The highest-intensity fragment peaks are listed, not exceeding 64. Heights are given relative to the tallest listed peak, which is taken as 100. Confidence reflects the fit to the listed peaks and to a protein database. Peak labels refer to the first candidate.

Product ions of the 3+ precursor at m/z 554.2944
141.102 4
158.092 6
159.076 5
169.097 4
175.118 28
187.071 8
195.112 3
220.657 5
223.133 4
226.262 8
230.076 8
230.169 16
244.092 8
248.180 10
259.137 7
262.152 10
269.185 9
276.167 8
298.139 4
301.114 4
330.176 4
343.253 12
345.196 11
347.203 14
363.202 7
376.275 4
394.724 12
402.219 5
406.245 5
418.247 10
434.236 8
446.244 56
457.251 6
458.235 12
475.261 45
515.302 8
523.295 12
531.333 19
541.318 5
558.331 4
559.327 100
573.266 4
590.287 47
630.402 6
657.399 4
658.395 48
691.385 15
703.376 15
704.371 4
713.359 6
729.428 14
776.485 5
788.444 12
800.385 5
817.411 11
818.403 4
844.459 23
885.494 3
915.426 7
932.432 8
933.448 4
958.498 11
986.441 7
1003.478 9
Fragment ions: b3 = 559.327, b2 = 446.244, b4 = 658.395, y5 = 590.287, y4 = 475.261, y1 = 175.118, b6 = 844.459, a3 = 531.333, tag ion = 230.169, y6 = 703.376, y3 = 347.203, b5 = 729.428, y4-NH3 = 458.235, y7 = 817.411, b1 = 345.196, b7 = 958.498, a2 = 418.247, y9 = 1003.478, y8 = 932.432, int(DN) = 230.076, y2 = 276.167, int(AD) = 187.071, int(DQ) = 244.092, y2-NH3 = 259.137, y1-NH3 = 158.092, y4-H2O = 457.251, a4 = 630.402, b3-H2O = 541.318, y7-NH3 = 800.385, int(AD-CO) = 159.076, y5-NH3 = 573.266, int(ADN) = 301.114, y3-NH3 = 330.176
Peptide call: (+229.16)-DTLVADNLDQATR
How sure: 0.99
Intensity explained: 74%
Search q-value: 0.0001
Protein match: Structural maintenance of chromosomes protein 4 (SMC4, Q9NTJ3)
Organism: Homo sapiens
Precursor neutral mass: 1659.861 Da
Stretches of unproven order: none

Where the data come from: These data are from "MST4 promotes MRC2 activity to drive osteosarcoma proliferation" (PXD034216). Origin (species): Homo sapiens. Digestion was done with trypsin. The measurements used Orbitrap Fusion as the mass spectrometer and HCD for fragmentation.